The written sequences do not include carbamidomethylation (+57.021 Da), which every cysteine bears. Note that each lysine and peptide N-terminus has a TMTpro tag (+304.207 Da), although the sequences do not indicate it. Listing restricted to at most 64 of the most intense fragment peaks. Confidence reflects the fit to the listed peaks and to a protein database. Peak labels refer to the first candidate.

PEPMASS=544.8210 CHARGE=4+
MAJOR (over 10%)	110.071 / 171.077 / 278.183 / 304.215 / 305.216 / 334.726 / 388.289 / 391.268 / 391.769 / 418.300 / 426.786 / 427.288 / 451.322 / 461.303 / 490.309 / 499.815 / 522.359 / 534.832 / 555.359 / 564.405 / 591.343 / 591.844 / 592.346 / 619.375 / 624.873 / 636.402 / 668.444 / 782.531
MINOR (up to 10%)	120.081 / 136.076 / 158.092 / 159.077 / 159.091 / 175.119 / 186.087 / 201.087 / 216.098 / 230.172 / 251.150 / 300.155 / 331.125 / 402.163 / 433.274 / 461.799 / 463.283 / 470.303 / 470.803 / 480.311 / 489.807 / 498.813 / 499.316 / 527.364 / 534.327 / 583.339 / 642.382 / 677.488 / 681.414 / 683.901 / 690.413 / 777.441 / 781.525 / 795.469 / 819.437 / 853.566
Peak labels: {"110.071": "imm(H)", "158.092": "internal-AN-CO", "159.077": "internal-AS", "186.087": "internal-AN", "216.098": "internal-ASG", "251.150": "internal-HI", "278.183": "b2^2", "305.216": "cleaved tag", "331.125": "internal-SGAD", "334.726": "b3^2", "391.268": "b4^2", "391.769": "b4^2 isotope", "418.300": "b1", "426.786": "b5^2", "451.322": "y1", "470.303": "b6^2", "489.807": "b7-H2O^2", "498.813": "b7^2", "499.316": "b7^2 isotope", "499.815": "b7^2 2nd isotope", "522.359": "y2", "527.364": "a2", "534.327": "b8^2", "555.359": "b2", "591.844": "b9^2", "619.375": "y3-NH3", "636.402": "y3", "668.444": "b3", "690.413": "y4-NH3", "777.441": "y5-NH3", "781.525": "b4"}
Leading candidate: LHILASGADVTSANAK
Certainty: 99%
PTMs: only the fixed ones | Elemental formula: C83[13C]14H164N22[15N]4O29 | Calculated mass: 2175.2509 Da | Share of listed intensity explained: 60% | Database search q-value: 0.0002 | Protein match: Bromodomain adjacent to zinc finger domain protein 1A (BAZ1A, Q9NRL2) | Position in protein: 555-570 | Order taken from the database: V10-A13

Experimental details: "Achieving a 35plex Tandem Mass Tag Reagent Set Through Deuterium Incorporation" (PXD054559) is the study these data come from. Sampled organism(s): Homo sapiens. The sample: material: cells. Digestion was done with trypsin. Tandem mass spectra were obtained by HCD.